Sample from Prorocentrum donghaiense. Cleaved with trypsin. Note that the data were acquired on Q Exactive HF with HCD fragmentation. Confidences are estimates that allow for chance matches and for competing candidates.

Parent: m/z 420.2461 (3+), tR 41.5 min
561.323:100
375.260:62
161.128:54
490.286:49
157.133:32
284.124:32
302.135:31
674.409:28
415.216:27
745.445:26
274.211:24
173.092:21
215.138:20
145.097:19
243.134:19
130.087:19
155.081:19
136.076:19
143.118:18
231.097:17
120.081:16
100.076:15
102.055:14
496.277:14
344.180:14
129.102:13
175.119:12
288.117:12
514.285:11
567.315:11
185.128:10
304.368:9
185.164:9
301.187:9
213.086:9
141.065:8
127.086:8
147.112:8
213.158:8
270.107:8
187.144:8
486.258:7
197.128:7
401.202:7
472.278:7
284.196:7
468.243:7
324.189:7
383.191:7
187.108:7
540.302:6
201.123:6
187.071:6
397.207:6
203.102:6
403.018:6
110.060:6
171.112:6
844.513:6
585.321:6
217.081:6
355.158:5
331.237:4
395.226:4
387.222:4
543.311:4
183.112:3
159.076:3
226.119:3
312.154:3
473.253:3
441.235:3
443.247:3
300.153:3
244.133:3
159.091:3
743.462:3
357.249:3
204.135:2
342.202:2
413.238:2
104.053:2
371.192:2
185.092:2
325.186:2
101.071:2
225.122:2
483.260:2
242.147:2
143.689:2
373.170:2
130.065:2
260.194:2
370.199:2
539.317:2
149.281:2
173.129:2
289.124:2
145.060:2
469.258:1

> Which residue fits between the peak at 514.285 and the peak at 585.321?
With a residue mass of 71.037, alanine (A) matches the gap of 71.036.

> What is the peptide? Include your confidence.
SAELLALAETIK 0.99

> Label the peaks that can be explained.
mz,ion
102.06,E immonium
129.10,y1-H2O+
130.09,y1-NH3+
141.07,b2-H2O+
147.11,y1+
159.08,b2+
260.19,y2+
270.11,b3-H2O+
284.12,AET-H2O internal
288.12,b3+
302.14,AET internal
344.18,ETI internal
383.19,b4-H2O+
401.20,b4+
415.22,LAET internal
472.28,y4-H2O+
490.29,y4+
496.28,b5-H2O+
514.29,b5+
543.31,y5-H2O+
561.32,y5+
567.32,b6-H2O+
585.32,b6+
674.41,y6+
745.45,y7+

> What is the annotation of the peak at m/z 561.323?
Peak m/z 561.323 -> y5+: the last 5 residues (AETIK), charge 1+.

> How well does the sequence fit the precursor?
Calculated m/z 420.2466 implies an error of -1.2 ppm.

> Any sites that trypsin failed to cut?
None were missed.